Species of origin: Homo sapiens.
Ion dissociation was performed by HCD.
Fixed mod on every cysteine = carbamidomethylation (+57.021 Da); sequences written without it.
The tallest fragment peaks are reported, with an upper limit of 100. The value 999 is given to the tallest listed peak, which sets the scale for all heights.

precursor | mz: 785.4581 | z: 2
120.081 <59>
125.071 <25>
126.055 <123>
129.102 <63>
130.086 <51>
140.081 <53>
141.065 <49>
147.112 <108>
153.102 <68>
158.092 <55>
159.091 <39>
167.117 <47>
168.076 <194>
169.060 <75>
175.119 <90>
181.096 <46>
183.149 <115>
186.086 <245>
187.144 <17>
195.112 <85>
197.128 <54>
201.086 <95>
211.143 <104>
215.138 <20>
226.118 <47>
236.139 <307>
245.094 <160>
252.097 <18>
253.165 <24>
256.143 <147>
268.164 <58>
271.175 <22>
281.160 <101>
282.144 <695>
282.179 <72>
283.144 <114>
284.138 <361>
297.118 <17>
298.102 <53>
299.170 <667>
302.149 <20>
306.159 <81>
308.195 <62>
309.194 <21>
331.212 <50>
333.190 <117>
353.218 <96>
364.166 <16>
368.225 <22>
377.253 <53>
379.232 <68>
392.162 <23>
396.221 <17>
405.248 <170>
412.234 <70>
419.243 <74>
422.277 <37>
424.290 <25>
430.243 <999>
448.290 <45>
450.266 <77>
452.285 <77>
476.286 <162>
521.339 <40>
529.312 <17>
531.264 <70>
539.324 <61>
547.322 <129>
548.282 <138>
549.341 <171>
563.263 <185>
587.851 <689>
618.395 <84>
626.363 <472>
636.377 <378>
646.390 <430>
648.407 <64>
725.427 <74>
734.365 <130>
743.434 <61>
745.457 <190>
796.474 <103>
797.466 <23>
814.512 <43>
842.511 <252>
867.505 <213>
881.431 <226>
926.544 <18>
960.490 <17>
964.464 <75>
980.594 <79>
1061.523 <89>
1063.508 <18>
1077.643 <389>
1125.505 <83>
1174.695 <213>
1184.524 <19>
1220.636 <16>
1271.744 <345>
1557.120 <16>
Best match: QGLPPPLAAVPVPWK
Est. probability: 0.99
Other contenders: none in contention
Monoisotopic mass: 1568.9079 Da
Precursor error: -4.0 ppm
Cleavages seen: 13 of 14
Protein match: Guanine nucleotide exchange factor for Rab-3A (RAB3IL1, Q8TBN0)
Organism: Homo sapiens
Precursor neutral mass: 1568.902 Da
Order taken from the database: Q1-G2
Ion assignments:
430.243	y3
282.144	b3-17
587.851	y11(2+)
299.170	b3
626.363	y5
1077.643	y10
636.377	y12(2+)
284.138	internal-PW
1271.744	y12
186.086	b2
1174.695	y11
867.505	y8
168.076	b2-18
549.341	internal-PPLAAV
405.248	internal-LPPP
476.286	internal-PPPLA
256.143	internal-PW-28
547.322	internal-PPPLAA
333.190	y2
183.149	internal-LP-28
147.112	y1
211.143	internal-LP
796.474	y7
281.160	b3-18
353.218	internal-PLAA
195.112	internal-PP
980.594	y9
452.285	internal-PLAAV
450.266	internal-PPLAA
169.060	b2-17
725.427	y6
282.179	internal-PLA
412.234	y3-18
379.232	internal-PPLA
129.102	y1-18
308.195	internal-LPP
539.324	y10(2+)
268.164	internal-GLP
158.092	a2
197.128	internal-VP
130.086	y1-17
167.117	internal-PP-28
159.091	Imm-W
271.175	a3
368.225	a4
926.544	b10-18
529.312	y4
396.221	b4